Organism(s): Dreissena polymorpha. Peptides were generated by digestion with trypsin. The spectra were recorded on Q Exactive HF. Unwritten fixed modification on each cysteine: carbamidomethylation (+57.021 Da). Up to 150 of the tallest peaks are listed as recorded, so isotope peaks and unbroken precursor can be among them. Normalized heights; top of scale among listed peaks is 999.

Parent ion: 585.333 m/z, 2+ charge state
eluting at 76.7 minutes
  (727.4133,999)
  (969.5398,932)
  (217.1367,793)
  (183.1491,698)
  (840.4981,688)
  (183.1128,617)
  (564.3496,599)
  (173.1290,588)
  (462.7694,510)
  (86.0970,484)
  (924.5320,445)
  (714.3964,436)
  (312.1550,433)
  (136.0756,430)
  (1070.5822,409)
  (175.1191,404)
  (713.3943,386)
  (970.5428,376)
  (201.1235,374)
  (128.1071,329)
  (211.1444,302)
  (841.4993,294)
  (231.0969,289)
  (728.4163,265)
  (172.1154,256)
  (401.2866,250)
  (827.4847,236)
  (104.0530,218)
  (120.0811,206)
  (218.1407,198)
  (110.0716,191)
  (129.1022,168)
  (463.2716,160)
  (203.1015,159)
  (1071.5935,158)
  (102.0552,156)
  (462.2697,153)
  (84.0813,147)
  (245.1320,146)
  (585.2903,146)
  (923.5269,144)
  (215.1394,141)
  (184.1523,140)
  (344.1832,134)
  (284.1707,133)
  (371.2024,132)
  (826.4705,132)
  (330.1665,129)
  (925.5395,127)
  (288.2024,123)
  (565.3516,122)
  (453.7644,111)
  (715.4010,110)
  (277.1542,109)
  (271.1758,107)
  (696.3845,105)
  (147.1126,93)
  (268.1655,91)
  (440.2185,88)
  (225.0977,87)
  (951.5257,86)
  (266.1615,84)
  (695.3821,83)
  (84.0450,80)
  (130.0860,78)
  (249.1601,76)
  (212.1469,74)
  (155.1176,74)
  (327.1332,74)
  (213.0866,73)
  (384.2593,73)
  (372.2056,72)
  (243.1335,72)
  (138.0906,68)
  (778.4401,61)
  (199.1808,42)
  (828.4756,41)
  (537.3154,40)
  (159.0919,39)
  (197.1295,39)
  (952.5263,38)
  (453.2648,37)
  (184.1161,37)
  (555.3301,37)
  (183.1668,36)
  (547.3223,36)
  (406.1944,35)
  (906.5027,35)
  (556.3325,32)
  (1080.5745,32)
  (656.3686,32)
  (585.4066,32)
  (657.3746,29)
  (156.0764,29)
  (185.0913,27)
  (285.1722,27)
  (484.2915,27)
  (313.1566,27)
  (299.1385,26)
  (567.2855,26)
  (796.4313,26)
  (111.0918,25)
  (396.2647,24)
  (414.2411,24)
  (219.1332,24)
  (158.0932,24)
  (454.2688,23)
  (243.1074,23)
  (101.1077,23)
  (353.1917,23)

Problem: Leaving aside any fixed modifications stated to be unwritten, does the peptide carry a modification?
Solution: None to report.

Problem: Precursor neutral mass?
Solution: The value is 1168.651 Da, the product of (m/z − 1.00728) and 2.

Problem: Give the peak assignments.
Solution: y5 = 727.4133; y7 = 969.5398; y6 = 840.4981; b2-H2O = 183.1128; y4 = 564.3496; a2 = 173.1290; immonium L/I = 86.0970; b3-H2O = 312.1550; immonium Y = 136.0756; y8 = 1070.5822; y1 = 175.1191; y7 13C = 970.5428; b2 = 201.1235; y6 13C = 841.4993; int TE = 231.0969; y5 13C = 728.4163; y3 = 401.2866; int TE-CO = 203.1015; y8 13C = 1071.5935; immonium E = 102.0552; int EL-CO = 215.1394; int TEL = 344.1832; b3 = 330.1665; y2 = 288.2024; y4 13C = 565.3516; int LY = 277.1542; y2-NH3 = 271.1758; int LYY = 440.2185; y7-H2O = 951.5257; immonium E-H2O = 84.0450; int LY-CO = 249.1601; int YY = 327.1332; int TE-H2O = 213.0866; y3-NH3 = 384.2593; int EL = 243.1335; y7-H2O 13C = 952.5263; b2-H2O 13C = 184.1161; y4-NH3 = 547.3223; int ELY = 406.1944; b3-H2O 13C = 313.1566; int YY-CO = 299.1385; y1-NH3 = 158.0932

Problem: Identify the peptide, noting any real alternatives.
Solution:
1. VTELYYLLR 0.99

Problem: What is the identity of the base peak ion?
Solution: You are looking at y5 at m/z 727.4133, which corresponds to the last 5 residues (YYLLR), charge 1+.

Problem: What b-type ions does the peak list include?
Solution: b2 and b3.

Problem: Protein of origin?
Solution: glucuronosyl-galactosyl-proteoglycan 4-alpha-N-acetylglucosaminyltransferase (DPMN_109027, A0A9D4KA07), residues 518 to 526 (shared; other genes: 1).

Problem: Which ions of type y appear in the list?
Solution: y1, y2, y3, y4, y5, y6, y7 and y8.